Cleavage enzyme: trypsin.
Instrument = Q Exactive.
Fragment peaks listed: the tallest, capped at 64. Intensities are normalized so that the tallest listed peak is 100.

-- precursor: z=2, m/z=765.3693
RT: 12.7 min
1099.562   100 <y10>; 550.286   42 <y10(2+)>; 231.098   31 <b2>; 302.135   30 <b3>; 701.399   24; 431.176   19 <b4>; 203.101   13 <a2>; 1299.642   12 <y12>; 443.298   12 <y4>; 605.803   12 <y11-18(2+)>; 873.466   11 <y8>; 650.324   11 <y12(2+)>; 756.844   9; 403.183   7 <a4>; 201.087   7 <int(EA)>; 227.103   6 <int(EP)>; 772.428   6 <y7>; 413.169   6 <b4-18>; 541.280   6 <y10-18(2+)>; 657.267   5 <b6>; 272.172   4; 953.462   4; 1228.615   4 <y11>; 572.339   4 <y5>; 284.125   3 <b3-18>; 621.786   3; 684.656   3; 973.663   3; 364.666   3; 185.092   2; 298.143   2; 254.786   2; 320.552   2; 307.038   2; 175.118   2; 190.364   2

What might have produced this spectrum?
TEAEPETAEEPAKK - almost certain

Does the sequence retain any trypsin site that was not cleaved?
1 (after K13).